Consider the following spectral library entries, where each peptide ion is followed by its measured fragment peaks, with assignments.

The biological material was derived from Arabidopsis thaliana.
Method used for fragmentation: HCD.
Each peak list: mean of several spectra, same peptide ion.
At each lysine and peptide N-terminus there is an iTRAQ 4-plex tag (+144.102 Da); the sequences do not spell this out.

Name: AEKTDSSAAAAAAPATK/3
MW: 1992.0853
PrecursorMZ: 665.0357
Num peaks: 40
141.102 11 AP-CO internal
143.082 9 AA internal
145.109 32 tag ion
163.120 16
169.097 15 AP internal
175.119 30
188.152 11 a1
214.120 11 AAA internal
216.146 11 b1
228.182 8
280.682 10 y4++
291.216 64 y1
375.163 11
388.261 8
392.264 52 y2
417.234 100 b5++
444.282 13
445.787 19
460.753 11 b6++
463.299 31 y3
486.260 13
490.270 20
495.262 50 b7-H2O++
502.314 10
504.267 55 b7++
525.786 19
530.782 55 b8-H2O++
539.787 75 b8++
560.355 62 y4
561.343 15
566.299 8 b9-H2O++
575.306 99 b9++
610.823 35 b10++
622.384 9
631.395 12 y5
689.370 10
833.459 11 b5
1183.570 7
1588.028 7
1772.078 9
P(correct): 99%

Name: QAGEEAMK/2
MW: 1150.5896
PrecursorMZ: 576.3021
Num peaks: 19
145.107 4 tag ion
145.117 2
187.071 2
245.174 2 a1
273.169 4 b1
291.216 10 y1
422.256 6 y2
444.181 1
444.267 11
444.510 100
493.293 4 y3
530.268 1 b4
604.322 1 y4-H2O
622.335 2 y4
659.312 2 b5
730.348 1 b6
808.400 1 y6
879.437 2 y7
990.473 2
P(correct): 99%